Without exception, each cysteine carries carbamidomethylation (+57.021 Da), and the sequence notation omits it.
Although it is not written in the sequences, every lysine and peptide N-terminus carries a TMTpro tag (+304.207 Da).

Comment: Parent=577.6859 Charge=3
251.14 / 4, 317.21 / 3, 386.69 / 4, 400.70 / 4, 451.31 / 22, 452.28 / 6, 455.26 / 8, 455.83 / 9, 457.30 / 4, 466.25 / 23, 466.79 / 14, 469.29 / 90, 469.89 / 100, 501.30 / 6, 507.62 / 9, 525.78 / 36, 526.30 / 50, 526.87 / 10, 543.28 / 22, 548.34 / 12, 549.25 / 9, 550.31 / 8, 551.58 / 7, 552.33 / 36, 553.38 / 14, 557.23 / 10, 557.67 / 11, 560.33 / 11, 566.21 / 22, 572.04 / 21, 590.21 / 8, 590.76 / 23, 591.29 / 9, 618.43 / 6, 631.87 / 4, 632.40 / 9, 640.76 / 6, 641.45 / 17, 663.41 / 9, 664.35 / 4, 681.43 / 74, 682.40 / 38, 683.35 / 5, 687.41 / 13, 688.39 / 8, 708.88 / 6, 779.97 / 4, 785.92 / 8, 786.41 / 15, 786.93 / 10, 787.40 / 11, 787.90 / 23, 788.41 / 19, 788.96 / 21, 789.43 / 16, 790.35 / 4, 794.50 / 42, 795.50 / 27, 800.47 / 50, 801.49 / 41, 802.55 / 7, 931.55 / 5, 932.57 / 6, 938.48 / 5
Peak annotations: b5++ at 469.29 | y3 at 681.43 | b6++ at 526.30 | b4 at 800.47 | y4 at 794.50 | y3 isotope at 682.40 | y2 at 552.33 | y4 isotope at 795.50 | y5++ at 466.25 | y1 at 451.31 | y2 isotope at 553.38 | b3 at 687.41 | y3-H2O at 663.41 | b7++ at 590.21 | b3 isotope at 688.39 | b2 at 501.30 | y1 isotope at 452.28 | y5 at 931.55 | y5-H2O++ at 457.30 | b4++ at 400.70 | b8-H2O++ at 631.87
Ranked matches:
1. PVWLHIETK (99%)
Chemical formula: C70[13C]14H133N15[15N]4O19
Calculated mass: 1730.0376 Da
Mass error: -1.0 ppm
Intensity explained: 47%
Cleavages seen: 7 of 8
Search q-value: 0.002
Neutral mass: 1730.036 Da
Residues the ladder does not order: P1-V2

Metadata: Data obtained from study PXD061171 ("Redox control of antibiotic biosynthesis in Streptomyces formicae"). Organism: Streptomyces formicae. Digest: trypsin. MS instrument: Orbitrap Eclipse | fragmentation: CID. Fragment m/z values are accurate only to about 0.5.